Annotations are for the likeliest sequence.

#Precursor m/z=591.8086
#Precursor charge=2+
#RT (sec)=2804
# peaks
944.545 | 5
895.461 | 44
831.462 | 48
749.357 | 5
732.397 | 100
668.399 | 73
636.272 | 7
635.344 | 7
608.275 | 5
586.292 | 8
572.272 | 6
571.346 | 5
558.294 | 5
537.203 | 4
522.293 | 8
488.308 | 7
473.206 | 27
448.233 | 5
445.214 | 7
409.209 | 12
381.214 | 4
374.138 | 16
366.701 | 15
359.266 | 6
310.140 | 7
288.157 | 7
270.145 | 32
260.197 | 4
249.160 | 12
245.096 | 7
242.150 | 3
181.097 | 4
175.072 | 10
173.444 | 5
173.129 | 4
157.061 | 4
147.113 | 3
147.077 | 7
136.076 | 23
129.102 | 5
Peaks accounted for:
| m/z | ion |
|---|---|
| 147.113 | y1+ +K |
| 260.197 | y2+ +L |
| 359.266 | y3+ +V |
| 488.308 | y4+ +E |
| 635.344 | y5+ +M(+15.99) |
| 732.397 | y6+ +P |
| 366.701 | y6++ |
| 895.461 | y7+ +Y |
| 448.233 | y7++ |
| 175.072 | b2+ +SS |
| 288.157 | b3+ +I |
| 129.102 | y1-H2O+ |
| 571.346 | y5-CH4SO+ |
| 668.399 | y6-CH4SO+ |
| 831.462 | y7-CH4SO+ |
| 944.545 | y8-CH4SO+ |
| 157.061 | b2-H2O+ |
| 270.145 | b3-H2O+ |
| 147.077 | a2+ |
| 245.096 | internal PM(+15.99) |
| 374.138 | internal PM(+15.99)E |
| 473.206 | internal PM(+15.99)EV |
| 537.203 | internal YPM(+15.99)E |
| 586.292 | internal PM(+15.99)EVL |
| 136.076 | Y immonium |
Best candidate: SSIYPM(+15.99)EVLK
Assignment confidence: 99%
Competing matches: none
Modifications: oxidation on M6; Monoisotopic mass: 1181.6002 Da; Matched intensity: 83%; Bond coverage: 8 of 9; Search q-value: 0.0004; Precursor neutral mass: 1181.603 Da; Residues whose order the peaks leave open: none

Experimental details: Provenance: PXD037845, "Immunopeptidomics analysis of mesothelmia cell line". The biological source of the sample is Homo sapiens. The samples were not digested with a protease. Acquired on Orbitrap Fusion.